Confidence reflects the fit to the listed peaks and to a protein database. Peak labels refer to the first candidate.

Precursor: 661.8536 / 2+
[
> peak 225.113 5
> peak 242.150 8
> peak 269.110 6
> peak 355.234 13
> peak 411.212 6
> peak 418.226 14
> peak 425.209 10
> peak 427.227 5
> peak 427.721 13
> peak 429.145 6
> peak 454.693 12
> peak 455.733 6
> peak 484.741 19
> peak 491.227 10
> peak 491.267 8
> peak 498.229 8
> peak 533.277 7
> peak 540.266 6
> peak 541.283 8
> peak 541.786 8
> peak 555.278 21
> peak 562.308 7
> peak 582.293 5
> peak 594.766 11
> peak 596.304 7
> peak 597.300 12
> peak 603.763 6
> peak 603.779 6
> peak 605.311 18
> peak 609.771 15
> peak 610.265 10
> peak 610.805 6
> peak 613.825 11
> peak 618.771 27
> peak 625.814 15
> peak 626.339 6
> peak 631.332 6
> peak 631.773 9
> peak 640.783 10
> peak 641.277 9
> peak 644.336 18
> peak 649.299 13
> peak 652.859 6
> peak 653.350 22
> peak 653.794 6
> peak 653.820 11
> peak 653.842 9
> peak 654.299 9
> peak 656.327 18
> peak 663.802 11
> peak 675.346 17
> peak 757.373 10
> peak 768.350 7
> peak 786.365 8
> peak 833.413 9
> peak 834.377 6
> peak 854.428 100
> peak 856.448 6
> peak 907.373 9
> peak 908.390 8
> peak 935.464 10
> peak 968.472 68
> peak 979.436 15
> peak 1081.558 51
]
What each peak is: y3 = 418.226 | y4 = 555.278 | y5 = 656.327 | y6 = 757.373 | y7 = 854.428 | y7^2 = 427.721 | y8 = 968.472 | y8^2 = 484.741 | y9 = 1081.558 | y9^2 = 541.283 | y10^2 = 605.311 | b2 = 242.150 | b3 = 355.234 | y10-18^2 = 596.304 | y9^2+i = 541.786
Leading candidate: LQINPTTHGWR (0.99)
Modified residues: none; Formula: C59H91N19O16; Precursor mass error: +2.7 ppm; Share of listed intensity explained: 45%; Backbone bonds with an ion: 8 of 10; Neutral mass: 1321.693 Da; Stretches of unproven order: G9-R11

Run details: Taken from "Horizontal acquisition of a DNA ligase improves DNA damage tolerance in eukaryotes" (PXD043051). Organism: Adineta vaga. Recorded for this sample: material: whole animal soluble protein extract. Digestion enzyme: trypsin. Instrument of acquisition: timsTOF Pro.